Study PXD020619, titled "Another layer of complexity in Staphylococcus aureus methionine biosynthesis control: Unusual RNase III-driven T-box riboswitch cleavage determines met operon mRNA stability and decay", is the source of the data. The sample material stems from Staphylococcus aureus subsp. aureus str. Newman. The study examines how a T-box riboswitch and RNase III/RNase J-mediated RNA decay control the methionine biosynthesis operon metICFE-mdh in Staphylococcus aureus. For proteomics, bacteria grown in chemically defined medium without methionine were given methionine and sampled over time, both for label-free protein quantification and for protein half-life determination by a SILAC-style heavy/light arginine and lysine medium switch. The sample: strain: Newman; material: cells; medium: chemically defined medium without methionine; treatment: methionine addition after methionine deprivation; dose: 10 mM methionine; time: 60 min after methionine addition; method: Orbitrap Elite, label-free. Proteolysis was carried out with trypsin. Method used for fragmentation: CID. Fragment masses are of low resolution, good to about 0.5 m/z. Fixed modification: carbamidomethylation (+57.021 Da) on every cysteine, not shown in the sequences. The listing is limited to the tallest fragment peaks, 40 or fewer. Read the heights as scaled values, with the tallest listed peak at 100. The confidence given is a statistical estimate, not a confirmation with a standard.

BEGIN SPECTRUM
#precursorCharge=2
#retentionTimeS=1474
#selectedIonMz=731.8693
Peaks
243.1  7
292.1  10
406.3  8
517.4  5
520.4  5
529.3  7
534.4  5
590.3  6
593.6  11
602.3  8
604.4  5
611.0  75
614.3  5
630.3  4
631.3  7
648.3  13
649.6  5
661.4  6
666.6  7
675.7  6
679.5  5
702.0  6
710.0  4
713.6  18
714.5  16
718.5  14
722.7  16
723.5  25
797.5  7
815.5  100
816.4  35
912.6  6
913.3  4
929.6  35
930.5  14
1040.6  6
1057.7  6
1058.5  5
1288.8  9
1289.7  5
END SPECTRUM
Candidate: LEYQNPGGSVKDR
Certainty: confident
Mods: none | Molecular formula: C62H99N19O22 | Backbone bonds with an ion: 8 of 12 | Protein match: Cysteine synthase (cysK, P63870) | Location: 36-48 | Precursor neutral mass: 1461.724 Da
Fragment annotation: 243.1 [b2] | 406.3 [b3] | 520.4 [y10-H2O(2+)] | 529.3 [y10(2+)] | 534.4 [b4] | 604.4 [y5] | 611.0 [y11(2+)] | 630.3 [b5-H2O] | 631.3 [b5-NH3] | 648.3 [b5] | 661.4 [y6] | 718.5 [y7] | 722.7 [p-H2O(2+)] | 797.5 [y8-H2O] | 815.5 [y8] | 816.4 [y8 isotope] | 912.6 [y9-NH3] | 929.6 [y9] | 930.5 [y9 isotope] | 1040.6 [y10-NH3] | 1057.7 [y10] | 1288.8 [b12] | 1289.7 [b12 isotope]